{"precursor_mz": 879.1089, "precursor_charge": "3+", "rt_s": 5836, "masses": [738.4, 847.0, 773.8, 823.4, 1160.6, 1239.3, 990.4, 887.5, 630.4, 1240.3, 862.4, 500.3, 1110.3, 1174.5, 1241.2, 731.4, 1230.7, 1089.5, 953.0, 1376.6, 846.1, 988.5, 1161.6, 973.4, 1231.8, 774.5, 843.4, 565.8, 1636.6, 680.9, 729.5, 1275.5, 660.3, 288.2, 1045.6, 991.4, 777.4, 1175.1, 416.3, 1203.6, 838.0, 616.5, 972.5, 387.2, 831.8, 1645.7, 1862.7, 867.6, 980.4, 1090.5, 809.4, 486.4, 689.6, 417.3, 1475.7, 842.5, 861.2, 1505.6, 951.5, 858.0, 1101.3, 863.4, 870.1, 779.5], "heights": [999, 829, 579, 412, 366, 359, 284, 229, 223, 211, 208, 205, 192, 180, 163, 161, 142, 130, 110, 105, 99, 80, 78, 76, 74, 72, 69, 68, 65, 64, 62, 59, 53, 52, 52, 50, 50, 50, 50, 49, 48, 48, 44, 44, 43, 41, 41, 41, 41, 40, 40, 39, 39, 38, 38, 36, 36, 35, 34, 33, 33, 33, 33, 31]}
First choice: (+229.16)-GEK(+229.16)PEMETDAVQMANEELR, probability 0.99
Modifications: a TMT 6/10/11-plex tag on the N-terminus and a TMT 6/10/11-plex tag on K3 | Elemental formula: C104[13C]8H185N27[15N]2O39S2 | Monoisotopic mass: 2634.3035 Da | Precursor error: +0.5 ppm | Matched intensity: 67% | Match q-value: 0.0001 | Species: Homo sapiens | Neutral mass: 2634.305 Da | Order not shown by the fragments: G1-E2, P4-E5, L18-R19
Annotation:
ion	m/z
y2	288.2
b3 2+	387.2
b2	416.3
b5 2+	500.3
b6 2+	565.8
b7 2+	630.4
y5	660.3
b8 2+	680.9
b9-H2O 2+	729.5
y6	731.4
b9 2+	738.4
b10 2+	773.8
b11 2+	823.4
a4	842.5
y7	862.4
y7 isotope	863.4
b12 2+	887.5
b13 2+	953.0
y8-H2O	972.5
y8-NH3	973.4
b14 2+	988.5
y8	990.4
y8 isotope	991.4
b15 2+	1045.6
y9	1089.5
y9 isotope	1090.5
b16 2+	1110.3
y10	1160.6
y10 isotope	1161.6
b17 2+	1174.5
y11	1275.5
y12	1376.6
b9	1475.7
y13	1505.6
y14	1636.6
b11	1645.7
y16	1862.7

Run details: Sample origin: Homo sapiens. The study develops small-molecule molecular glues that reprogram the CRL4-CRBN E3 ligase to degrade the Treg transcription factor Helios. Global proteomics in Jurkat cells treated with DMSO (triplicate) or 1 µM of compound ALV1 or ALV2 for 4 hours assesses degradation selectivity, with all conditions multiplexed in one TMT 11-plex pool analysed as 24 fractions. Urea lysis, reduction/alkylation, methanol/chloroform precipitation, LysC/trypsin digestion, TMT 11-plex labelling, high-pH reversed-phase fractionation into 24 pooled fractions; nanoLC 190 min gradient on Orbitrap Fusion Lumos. Recorded for this sample: run type: fraction series; strain: Jurkat; material: cells; health: T-cell acute lymphoblastic leukemia cell line; time: 4 hours; tmt channels: vehicle (DMSO) x3, ALV1 1 µM, ALV2 1 µM; fraction: 6. The proteins had been digested by trypsin. Instrument and fragmentation method: Orbitrap Fusion Lumos, CID. Low-resolution MS/MS; allow 0.5 m/z on fragment masses.